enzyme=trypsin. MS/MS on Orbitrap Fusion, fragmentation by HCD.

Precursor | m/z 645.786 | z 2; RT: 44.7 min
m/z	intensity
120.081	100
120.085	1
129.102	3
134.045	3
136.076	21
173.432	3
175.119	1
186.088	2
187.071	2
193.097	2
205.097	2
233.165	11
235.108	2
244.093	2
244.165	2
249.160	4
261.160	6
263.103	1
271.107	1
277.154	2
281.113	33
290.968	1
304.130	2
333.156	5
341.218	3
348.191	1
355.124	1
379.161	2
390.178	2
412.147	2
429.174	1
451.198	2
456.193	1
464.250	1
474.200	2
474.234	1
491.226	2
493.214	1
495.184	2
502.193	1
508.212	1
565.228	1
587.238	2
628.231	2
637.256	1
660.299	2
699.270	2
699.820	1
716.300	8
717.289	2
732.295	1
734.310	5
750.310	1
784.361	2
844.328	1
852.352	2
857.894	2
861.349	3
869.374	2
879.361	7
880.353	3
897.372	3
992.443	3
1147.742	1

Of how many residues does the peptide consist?
Residue count: 12.

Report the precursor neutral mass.
That works out to 1289.557 Da: (m/z − 1.00728) × 2.

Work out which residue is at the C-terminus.
The residue is aspartate (D).

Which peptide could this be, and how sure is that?
FGQGEGSAYLFD
Probability: 99%

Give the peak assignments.
immonium F	120.081
y1	134.045
immonium Y	136.076
internal-GQ	186.088
internal-GE	187.071
b2	205.097
internal-LF-28	233.165
internal-AY	235.108
internal-GEG	244.093
internal-YL-28	249.160
internal-LF	261.160
y2-18	263.103
internal-YL	277.154
y2	281.113
b3	333.156
internal-AYL	348.191
internal-GSAY	379.161
b4	390.178
b5-17	502.193
b8-18	716.300
b8-17	717.289
b8	734.310
a9	869.374
b9-18	879.361
b9-17	880.353
b9	897.372
b10-18	992.443

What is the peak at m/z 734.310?
The ion observed at m/z 734.310 is b8. It represents the first 8 residues (FGQGEGSA), charge 1+.

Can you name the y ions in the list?
y1 and y2.

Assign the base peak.
That's immonium F at m/z 120.081, in other words the immonium ion of phenylalanine.

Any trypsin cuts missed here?
None present.